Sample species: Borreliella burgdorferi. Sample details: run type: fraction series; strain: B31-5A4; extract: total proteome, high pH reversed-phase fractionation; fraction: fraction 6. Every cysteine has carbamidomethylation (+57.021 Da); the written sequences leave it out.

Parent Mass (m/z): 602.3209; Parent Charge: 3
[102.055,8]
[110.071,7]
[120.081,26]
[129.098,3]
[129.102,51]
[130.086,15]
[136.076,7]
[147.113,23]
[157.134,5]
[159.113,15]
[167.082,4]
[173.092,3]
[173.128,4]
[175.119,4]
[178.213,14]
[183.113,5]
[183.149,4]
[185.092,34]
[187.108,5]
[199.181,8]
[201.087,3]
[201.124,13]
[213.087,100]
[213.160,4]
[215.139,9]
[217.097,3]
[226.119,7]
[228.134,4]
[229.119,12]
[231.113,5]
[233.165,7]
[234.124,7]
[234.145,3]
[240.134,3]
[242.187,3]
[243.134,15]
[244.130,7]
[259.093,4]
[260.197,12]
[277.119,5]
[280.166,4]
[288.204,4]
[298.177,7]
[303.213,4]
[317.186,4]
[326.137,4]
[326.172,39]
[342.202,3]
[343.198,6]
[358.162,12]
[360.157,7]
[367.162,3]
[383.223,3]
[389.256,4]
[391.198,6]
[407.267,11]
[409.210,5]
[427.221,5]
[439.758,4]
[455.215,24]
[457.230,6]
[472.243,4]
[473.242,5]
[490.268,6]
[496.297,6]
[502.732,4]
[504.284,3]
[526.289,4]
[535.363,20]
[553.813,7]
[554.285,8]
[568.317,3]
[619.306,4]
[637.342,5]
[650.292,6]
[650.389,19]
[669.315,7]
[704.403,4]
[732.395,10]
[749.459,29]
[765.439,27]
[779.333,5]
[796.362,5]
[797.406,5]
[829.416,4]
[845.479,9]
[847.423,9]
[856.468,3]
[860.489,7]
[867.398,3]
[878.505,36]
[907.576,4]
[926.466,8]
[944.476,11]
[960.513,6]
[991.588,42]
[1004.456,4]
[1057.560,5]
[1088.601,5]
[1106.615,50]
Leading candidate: LDLN[Deamidated]DIQNTLEKFLK
Certainty: 70%
Competing matches: LDLNDIQN[Deamidated]TLEKFLK, probability 15%
The doubt is over which residue is modified.
Neutral mass: 1803.941 Da
Ion assignments for the first candidate: [(129.102, "y1-18"), (120.081, "imm(F)"), (147.113, "y1"), (535.363, "y4"), (130.086, "y1-17"), (201.124, "a2"), (260.197, "y2"), (229.119, "b2"), (407.267, "y3"), (732.395, "y12^2+"), (102.055, "imm(E)"), (457.230, "b4"), (526.289, "y13^3+"), (389.256, "y3-18"), (342.202, "b3"), (242.187, "y2-18")]